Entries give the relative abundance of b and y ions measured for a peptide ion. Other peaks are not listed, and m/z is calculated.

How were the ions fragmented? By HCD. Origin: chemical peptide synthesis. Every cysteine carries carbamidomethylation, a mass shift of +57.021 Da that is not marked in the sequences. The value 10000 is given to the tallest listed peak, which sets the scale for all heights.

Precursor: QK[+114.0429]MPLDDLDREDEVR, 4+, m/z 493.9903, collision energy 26
175.119 [100] y1 | 251.626 [100] b3^2 | 274.187 [500] y2 | 300.152 [200] b4^2 | 356.694 [100] b5^2 | 371.204 [200] b2 | 402.204 [300] y6^2 | 403.230 [200] y3 |
414.208 [100] b6^2 | 459.717 [900] y7^2 | 491.239 [700] y12^3 | 502.244 [700] b3 | 516.259 [1500] y8^2 | 573.773 [3201] y9^2 | 631.286 [10000] y10^2 | 687.828 [1000] y11^2 |
736.355 [1300] y12^2

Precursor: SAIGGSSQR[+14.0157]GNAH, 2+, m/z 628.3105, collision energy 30
156.077 [6001] y1 | 159.076 [800] b2 | 227.114 [600] y2 | 272.160 [600] b3 | 435.712 [400] y8^2 | 464.223 [1300] y9^2 | 492.734 [6001] y10^2 | 549.276 [10000] y11^2 |
584.794 [1300] y12^2 | 783.386 [1400] y7 | 870.418 [1300] y8 | 927.439 [3601] y9 | 984.461 [8901] y10 | 1029.507 [800] b11 | 1097.545 [600] y11 | 1100.544 [5601] b12

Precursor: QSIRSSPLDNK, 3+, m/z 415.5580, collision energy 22
131.081 [300] y2^2 | 147.113 [800] y1 | 216.098 [300] b2 | 261.156 [5498] y2 | 293.663 [6099] y5^2 | 330.177 [600] b6^2 | 376.183 [1700] y3 | 458.746 [1000] y8^2 |
489.267 [1500] y4 | 492.759 [700] b9^2 | 515.288 [2000] y9^2 | 549.781 [600] b10^2 | 558.804 [3201] y10^2 | 572.315 [200] b5 | 586.320 [10000] y5 | 659.347 [400] b6 |
673.352 [300] y6 | 760.384 [300] y7

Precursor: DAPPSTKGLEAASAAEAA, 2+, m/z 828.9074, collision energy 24
161.092 [1000] y2 | 187.071 [400] b2 | 284.124 [700] b3 | 290.135 [1000] y3 | 361.172 [900] y4 | 381.177 [200] b4 | 432.209 [500] y5 | 468.209 [200] b5 |
519.241 [600] y6 | 534.272 [800] b11^2 | 569.791 [1801] b12^2 | 590.278 [300] y7 | 613.307 [2100] b13^2 | 648.825 [3101] b14^2 | 661.315 [300] y8 | 684.344 [6802] b15^2 |
697.352 [300] b7 | 735.875 [10000] y16^2 | 748.865 [6602] b16^2 | 784.384 [3000] b17^2 | 790.358 [200] y9 | 867.457 [700] b9 | 996.500 [1100] b10 | 1067.537 [700] b11 |
1138.574 [1600] b12 | 1225.606 [800] b13 | 1296.643 [900] b14 | 1367.680 [700] b15 | 1373.691 [400] y15

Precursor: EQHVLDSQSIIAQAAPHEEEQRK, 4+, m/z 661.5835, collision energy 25
198.087 [100] b3^2 | 395.167 [200] b3 | 431.272 [100] y3 | 441.553 [300] y11^3 | 465.232 [200] y12^3 | 469.222 [500] b8^2 | 478.233 [200] y7^2 | 494.236 [200] b4 |
502.927 [1000] y13^3 | 512.738 [1700] b9^2 | 526.760 [700] y8^2 | 540.622 [300] y14^3 | 562.278 [1300] y9^2 | 569.280 [1100] b10^2 | 569.632 [200] y15^3 | 597.797 [2000] y10^2 |
607.320 [300] b5 | 612.318 [100] y16^3 | 625.822 [700] b11^2 | 661.341 [2400] b12^2 | 661.826 [4600] y11^2 | 689.358 [100] y5 | 697.345 [10000] y12^2 | 722.347 [400] b6 |
753.887 [9600] y13^2 | 796.407 [200] b15^2 | 809.379 [300] b7 | 810.429 [1600] y14^2 | 853.945 [2300] y15^2 | 937.437 [500] b8 | 1024.469 [1200] b9 | 1052.512 [600] y8 |
1137.553 [700] b10

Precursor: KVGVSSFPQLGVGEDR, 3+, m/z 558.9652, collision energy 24
175.119 [200] y1 | 288.143 [400] y5^2 | 290.146 [400] y2 | 316.654 [200] y6^2 | 373.196 [1100] y7^2 | 384.261 [600] b4 | 401.727 [500] b8^2 | 419.188 [400] y3 |
465.756 [2000] b9^2 | 471.293 [200] b5 | 476.210 [4900] y4 | 485.751 [5200] y9^2 | 522.298 [1700] b10^2 | 550.809 [1500] b11^2 | 558.325 [2600] b6 | 575.278 [2100] y5 |
600.343 [500] b12^2 | 632.300 [10000] y6 | 646.318 [100] y12^2 | 705.393 [4600] b7 | 745.384 [3501] y7 | 802.446 [300] b8 | 873.442 [400] y8 | 930.504 [2800] b9 |
970.495 [400] y9 | 1043.588 [300] b10 | 1100.610 [500] b11

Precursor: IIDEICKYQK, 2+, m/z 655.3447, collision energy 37
147.113 [2700] y1 | 227.175 [4500] b2 | 275.171 [1600] y2 | 342.202 [3701] b3 | 420.226 [1500] y6^2 | 438.235 [5601] y3 | 484.747 [500] y7^2 | 542.261 [1700] y8^2 |
566.330 [4199] y4 | 598.803 [1000] y9^2 | 726.360 [7900] y5 | 839.444 [4199] y6 | 968.487 [3201] y7 | 1035.518 [400] b8 | 1083.514 [10000] y8 | 1196.598 [1200] y9

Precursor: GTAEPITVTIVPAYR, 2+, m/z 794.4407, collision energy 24
159.076 [200] b2 | 175.119 [100] y1 | 230.114 [700] b3 | 359.156 [2700] b4 | 456.209 [400] b5 | 506.272 [4800] y4 | 569.293 [1500] b6 | 605.341 [3101] y5 |
615.366 [10000] y11^2 | 670.341 [1000] b7 | 679.888 [600] y12^2 | 718.425 [1700] y6 | 769.409 [1500] b8 | 819.472 [6001] y7 | 870.457 [400] b9 | 918.541 [2300] y8 |
983.541 [400] b10 | 1019.588 [3701] y9 | 1082.609 [600] b11 | 1132.672 [700] y10 | 1229.725 [7402] y11 | 1358.768 [200] y12